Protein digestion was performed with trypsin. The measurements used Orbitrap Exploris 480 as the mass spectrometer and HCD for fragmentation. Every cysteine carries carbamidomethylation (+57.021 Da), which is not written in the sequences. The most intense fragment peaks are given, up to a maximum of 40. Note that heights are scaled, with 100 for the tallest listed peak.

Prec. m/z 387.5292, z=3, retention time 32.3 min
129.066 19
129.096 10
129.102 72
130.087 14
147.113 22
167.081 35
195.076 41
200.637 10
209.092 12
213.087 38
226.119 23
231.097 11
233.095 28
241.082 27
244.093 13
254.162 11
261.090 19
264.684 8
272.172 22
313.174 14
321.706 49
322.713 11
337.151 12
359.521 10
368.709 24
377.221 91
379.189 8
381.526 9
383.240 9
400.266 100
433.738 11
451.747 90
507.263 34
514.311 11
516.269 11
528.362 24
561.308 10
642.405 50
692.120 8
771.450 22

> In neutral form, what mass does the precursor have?
Applying (m/z − 1.00728) × 3 yields 1159.566 Da.

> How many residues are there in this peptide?
The peptide has 9 residues.

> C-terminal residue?
It is lysine (K).

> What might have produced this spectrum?
  EEMENKPRK, 0.99

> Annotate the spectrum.
- 147.113: y1
- 400.266: y3
- 200.637: y3^2
- 528.362: y4
- 264.684: y4^2
- 642.405: y5
- 321.706: y5^2
- 771.450: y6
- 451.747: y7^2
- 516.269: y8^2
- 129.102: y1-H2O
- 130.087: y1-NH3
- 383.240: y3-NH3
- 377.221: y6-H2O^2
- 507.263: y8-H2O^2
- 241.082: b2-H2O
- 231.097: a2
- 381.526: p-H2O^3
- 233.095: internal EM-CO
- 244.093: internal EN
- 254.162: internal PR
- 261.090: internal EM

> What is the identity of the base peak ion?
The signal at m/z 400.266 corresponds to y3, namely the last 3 residues (PRK), charge 1+.